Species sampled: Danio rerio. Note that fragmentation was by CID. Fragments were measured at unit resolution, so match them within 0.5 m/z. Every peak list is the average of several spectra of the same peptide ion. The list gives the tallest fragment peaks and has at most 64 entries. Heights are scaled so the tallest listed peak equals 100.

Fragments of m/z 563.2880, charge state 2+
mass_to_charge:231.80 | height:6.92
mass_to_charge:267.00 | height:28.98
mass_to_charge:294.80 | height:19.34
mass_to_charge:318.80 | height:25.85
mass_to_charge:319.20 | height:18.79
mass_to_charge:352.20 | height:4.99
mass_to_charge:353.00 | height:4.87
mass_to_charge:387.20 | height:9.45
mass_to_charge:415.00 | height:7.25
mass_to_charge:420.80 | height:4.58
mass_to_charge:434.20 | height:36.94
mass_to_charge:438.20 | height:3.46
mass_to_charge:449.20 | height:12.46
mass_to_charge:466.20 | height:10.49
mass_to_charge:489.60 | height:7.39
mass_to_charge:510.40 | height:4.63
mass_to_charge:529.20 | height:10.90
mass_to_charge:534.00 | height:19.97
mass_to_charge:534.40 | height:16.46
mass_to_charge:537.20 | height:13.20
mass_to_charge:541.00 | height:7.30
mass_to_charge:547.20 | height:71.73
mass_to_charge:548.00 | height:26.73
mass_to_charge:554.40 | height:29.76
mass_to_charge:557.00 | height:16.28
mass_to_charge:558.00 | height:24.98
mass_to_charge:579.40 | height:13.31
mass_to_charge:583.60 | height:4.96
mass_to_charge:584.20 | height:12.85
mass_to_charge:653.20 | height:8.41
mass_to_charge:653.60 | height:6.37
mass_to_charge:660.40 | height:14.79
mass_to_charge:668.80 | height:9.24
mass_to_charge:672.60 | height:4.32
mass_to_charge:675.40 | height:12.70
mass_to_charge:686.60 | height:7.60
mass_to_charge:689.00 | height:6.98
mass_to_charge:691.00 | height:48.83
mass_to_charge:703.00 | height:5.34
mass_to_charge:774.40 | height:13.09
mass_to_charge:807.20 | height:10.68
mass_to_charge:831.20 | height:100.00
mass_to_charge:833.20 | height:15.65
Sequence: FFGNLLDSGR, probability 0.99
Modified residues: none | Calculated monoisotopic mass: 1124.5615 Da | Intensity explained: 53% | Bonds covered: 6 of 9
Fragment annotation:
mass_to_charge:231.80 | height:6.92 | id:n/a
mass_to_charge:267.00 | height:28.98 | id:a(2)
mass_to_charge:294.80 | height:19.34 | id:n/a
mass_to_charge:318.80 | height:25.85 | id:n/a
mass_to_charge:319.20 | height:18.79 | id:y(3)
mass_to_charge:352.20 | height:4.99 | id:b(3)
mass_to_charge:353.00 | height:4.87 | id:n/a
mass_to_charge:387.20 | height:9.45 | id:n/a
mass_to_charge:415.00 | height:7.25 | id:n/a
mass_to_charge:420.80 | height:4.58 | id:n/a
mass_to_charge:434.20 | height:36.94 | id:y(4)
mass_to_charge:438.20 | height:3.46 | id:a(4)
mass_to_charge:449.20 | height:12.46 | id:b(4)-NH3
mass_to_charge:466.20 | height:10.49 | id:b(4)
mass_to_charge:489.60 | height:7.39 | id:n/a
mass_to_charge:510.40 | height:4.63 | id:n/a
mass_to_charge:529.20 | height:10.90 | id:y(5)-H2O
mass_to_charge:534.00 | height:19.97 | id:n/a
mass_to_charge:534.40 | height:16.46 | id:n/a
mass_to_charge:537.20 | height:13.20 | id:n/a
mass_to_charge:541.00 | height:7.30 | id:n/a
mass_to_charge:547.20 | height:71.73 | id:y(5)
mass_to_charge:548.00 | height:26.73 | id:n/a
mass_to_charge:554.40 | height:29.76 | id:parent-H2O²⁺
mass_to_charge:557.00 | height:16.28 | id:n/a
mass_to_charge:558.00 | height:24.98 | id:n/a
mass_to_charge:579.40 | height:13.31 | id:b(5)
mass_to_charge:583.60 | height:4.96 | id:n/a
mass_to_charge:584.20 | height:12.85 | id:n/a
mass_to_charge:653.20 | height:8.41 | id:n/a
mass_to_charge:653.60 | height:6.37 | id:n/a
mass_to_charge:660.40 | height:14.79 | id:y(6)
mass_to_charge:668.80 | height:9.24 | id:n/a
mass_to_charge:672.60 | height:4.32 | id:n/a
mass_to_charge:675.40 | height:12.70 | id:b(6)-NH3
mass_to_charge:686.60 | height:7.60 | id:n/a
mass_to_charge:689.00 | height:6.98 | id:n/a
mass_to_charge:691.00 | height:48.83 | id:n/a
mass_to_charge:703.00 | height:5.34 | id:n/a
mass_to_charge:774.40 | height:13.09 | id:y(7)
mass_to_charge:807.20 | height:10.68 | id:b(7)
mass_to_charge:831.20 | height:100.00 | id:y(8)
mass_to_charge:833.20 | height:15.65 | id:n/a